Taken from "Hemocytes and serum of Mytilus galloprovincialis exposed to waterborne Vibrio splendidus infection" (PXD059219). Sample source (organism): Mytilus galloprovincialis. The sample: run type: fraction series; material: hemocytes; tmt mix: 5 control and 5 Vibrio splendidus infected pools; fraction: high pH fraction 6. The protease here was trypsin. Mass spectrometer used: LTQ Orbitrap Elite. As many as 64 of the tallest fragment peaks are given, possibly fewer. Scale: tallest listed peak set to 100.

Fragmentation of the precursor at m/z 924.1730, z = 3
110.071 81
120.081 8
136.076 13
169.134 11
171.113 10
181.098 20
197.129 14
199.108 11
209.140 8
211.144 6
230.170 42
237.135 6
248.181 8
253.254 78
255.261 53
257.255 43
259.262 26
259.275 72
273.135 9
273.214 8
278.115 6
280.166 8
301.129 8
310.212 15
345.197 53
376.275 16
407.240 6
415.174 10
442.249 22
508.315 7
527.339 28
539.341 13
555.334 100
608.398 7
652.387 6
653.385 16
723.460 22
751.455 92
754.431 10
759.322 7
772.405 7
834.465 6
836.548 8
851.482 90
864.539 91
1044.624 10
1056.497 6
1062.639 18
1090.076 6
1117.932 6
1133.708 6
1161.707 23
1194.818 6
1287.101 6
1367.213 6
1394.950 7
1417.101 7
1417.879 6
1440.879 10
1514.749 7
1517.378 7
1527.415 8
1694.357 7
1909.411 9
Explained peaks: H immonium (110.071), Y immonium (136.076), internal PV-CO (169.134), internal PT-CO (171.113), internal PT-H2O (181.098), internal PV (197.129), internal PT (199.108), internal VH-CO (209.140), internal PI (211.144), cleaved tag (230.170), internal VH (237.135), internal HY-CO (273.135), internal YN (278.115), internal HY (301.129), internal IPV (310.212), b1 (345.197), y1 (376.275), internal HYN (415.174), b2 (442.249), internal PVLPT (508.315), a3 (527.339), y2 (539.341), b3 (555.334), b4 (652.387), y3 (653.385), a5 (723.460), b5 (751.455), y4 (754.431), a6 (836.548), y5 (851.482), b6 (864.539), b8-H2O (1044.624), b8 (1062.639), a9 (1133.708), b9 (1161.707)
Assignment: [+229.1629]-DPIPVLPTVHYNMGGVPTNYK[+229.1629] (prob. 99%)
Mods: a TMT 6/10/11-plex tag on the N-terminus and a TMT 6/10/11-plex tag on K21 | Elemental formula: C122[13C]8H202N28[15N]2O34S | Theoretical neutral mass: 2769.4930 Da | Precursor error: +1.5 ppm | Intensity explained: 67% | Bonds covered: 13 of 20 | From protein: Succinate dehydrogenase (Ubiquinone) flavoprotein subunit (MGAL_10B018239, A0A8B6D2H6) | Protein positions: 401-421 | Organism: Mytilus galloprovincialis | Precursor neutral mass: 2769.497 Da | Residues whose order the peaks leave open: P7-T8, H10-V16